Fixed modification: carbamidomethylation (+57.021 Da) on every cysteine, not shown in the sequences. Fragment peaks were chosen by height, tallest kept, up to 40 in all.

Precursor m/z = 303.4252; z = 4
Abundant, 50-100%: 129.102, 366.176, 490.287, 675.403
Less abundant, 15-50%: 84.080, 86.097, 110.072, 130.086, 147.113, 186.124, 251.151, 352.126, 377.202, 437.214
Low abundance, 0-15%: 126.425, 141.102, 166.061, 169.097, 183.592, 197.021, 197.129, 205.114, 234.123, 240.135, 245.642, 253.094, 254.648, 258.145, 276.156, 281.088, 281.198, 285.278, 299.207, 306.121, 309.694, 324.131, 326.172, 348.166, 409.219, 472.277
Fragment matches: 147.113 (y1 +K), 276.156 (y2 +E), 377.202 (y3 +T), 490.287 (y4 +L), 309.694 (y5 2+ +K), 675.403 (y6 +G), 251.151 (b2 +LH), 366.176 (b3 +D), 183.592 (b3 2+), 437.214 (b4 +A), 129.102 (y1-H2O), 130.086 (y1-NH3), 258.145 (y2-H2O), 472.277 (y4-H2O), 348.166 (b3-H2O), 409.219 (a4), 186.124 (GK internal), 253.094 (HD internal), 299.207 (GKL internal), 324.131 (HDA internal), 84.080 (Imm-K-NH3), 86.097 (Imm-L/I), 110.072 (Imm-H)
First choice: LHDAVGKLTEK - almost certain, 99%
Precursor error: -0.0 ppm; Backbone bonds with an ion: 9 of 10; Protein: Uncharacterized protein (SMACR_02840, A0A8S8ZV32); Location: 685-695; Precursor neutral mass: 1209.672 Da

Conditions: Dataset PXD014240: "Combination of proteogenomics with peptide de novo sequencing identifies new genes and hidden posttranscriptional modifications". The sample analysed here came from Sordaria macrospora. Experimental condition: strain: R19027 (wild type); genotype: wild type; genome: PRJNA391581; material: mycelium; time: 7 days; medium: BMM liquid medium; method: trypsin digestion, pH 8. The proteins were cleaved with trypsin.